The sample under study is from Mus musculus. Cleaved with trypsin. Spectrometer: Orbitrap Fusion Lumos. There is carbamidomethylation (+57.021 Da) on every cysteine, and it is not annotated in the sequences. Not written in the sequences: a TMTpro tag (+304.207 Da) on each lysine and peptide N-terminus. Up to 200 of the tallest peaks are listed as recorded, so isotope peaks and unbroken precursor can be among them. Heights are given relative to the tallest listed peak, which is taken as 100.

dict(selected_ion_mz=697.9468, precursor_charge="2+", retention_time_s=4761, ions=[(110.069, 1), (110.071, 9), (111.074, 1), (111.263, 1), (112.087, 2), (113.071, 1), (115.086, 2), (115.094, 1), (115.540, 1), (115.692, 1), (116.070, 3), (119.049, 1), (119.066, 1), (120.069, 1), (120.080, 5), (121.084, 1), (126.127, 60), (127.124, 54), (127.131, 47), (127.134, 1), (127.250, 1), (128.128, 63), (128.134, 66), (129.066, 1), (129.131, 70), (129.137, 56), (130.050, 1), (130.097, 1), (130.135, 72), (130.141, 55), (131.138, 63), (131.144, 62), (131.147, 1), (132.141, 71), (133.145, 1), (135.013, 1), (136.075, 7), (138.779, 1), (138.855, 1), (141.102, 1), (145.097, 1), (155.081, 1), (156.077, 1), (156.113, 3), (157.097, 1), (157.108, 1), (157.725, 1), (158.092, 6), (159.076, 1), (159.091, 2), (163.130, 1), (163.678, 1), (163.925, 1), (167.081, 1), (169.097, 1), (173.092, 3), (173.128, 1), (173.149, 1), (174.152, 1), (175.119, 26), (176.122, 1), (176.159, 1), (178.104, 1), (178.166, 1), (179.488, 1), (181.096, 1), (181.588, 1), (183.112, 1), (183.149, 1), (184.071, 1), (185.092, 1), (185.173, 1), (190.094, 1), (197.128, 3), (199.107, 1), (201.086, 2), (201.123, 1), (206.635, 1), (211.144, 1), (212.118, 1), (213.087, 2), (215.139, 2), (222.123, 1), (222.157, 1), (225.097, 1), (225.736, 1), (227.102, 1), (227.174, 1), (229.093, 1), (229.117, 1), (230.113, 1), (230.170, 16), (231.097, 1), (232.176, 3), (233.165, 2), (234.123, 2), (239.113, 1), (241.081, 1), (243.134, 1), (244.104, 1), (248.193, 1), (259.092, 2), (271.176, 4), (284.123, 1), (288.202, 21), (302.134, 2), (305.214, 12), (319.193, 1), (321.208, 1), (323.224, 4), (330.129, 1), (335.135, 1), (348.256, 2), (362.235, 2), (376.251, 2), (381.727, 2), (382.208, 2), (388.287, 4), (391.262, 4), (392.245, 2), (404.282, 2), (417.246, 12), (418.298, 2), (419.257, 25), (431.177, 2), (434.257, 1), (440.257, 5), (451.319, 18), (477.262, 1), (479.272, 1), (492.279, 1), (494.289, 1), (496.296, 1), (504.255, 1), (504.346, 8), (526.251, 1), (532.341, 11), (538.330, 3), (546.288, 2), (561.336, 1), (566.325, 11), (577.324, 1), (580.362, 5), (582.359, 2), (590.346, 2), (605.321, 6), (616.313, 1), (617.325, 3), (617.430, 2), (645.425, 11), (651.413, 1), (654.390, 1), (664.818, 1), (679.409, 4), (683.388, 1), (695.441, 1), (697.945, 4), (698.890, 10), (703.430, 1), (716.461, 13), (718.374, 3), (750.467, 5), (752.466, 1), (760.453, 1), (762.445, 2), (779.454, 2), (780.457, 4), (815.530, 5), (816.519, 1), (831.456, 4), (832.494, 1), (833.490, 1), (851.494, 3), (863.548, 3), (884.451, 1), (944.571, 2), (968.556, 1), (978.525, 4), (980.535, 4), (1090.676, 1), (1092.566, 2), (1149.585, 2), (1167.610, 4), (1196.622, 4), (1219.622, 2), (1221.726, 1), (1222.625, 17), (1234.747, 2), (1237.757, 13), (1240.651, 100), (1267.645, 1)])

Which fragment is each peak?
451.319 [y1 +K], 580.362 [y2 +E], 750.467 [y4 +AV], 863.548 [y5 +L], 419.257 [b1 +N], 532.341 [b2 +I], 645.425 [b3 +L], 716.461 [b4 +A], 815.530 [b5 +V], 944.571 [b6 +E], 391.262 [a1], 504.346 [a2], 617.430 [a3], 697.945 [parent++], 305.214 [intact tag], 126.127 [reporter ion], 127.124 [reporter ion], 127.131 [reporter ion], 127.134 [reporter ion], 128.128 [reporter ion], 128.134 [reporter ion], 129.131 [reporter ion], 129.137 [reporter ion], 130.135 [reporter ion], 130.141 [reporter ion], 131.138 [reporter ion], 131.144 [reporter ion], 131.147 [reporter ion], 132.141 [reporter ion], 133.145 [reporter ion]

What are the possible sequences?
1. NILAVEK | 0.95
Probably mixed in: NFITAEELR, charge 2, m/z 698.89; its peaks: 175.119 [y1], 288.202 [y2], 417.246 [y3], 546.288 [y4], 566.325 [b2], 617.325 [y5], 679.409 [b3], 718.374 [y6], 780.457 [b4], 831.456 [y7], 851.494 [b5], 978.525 [y8], 980.535 [b6]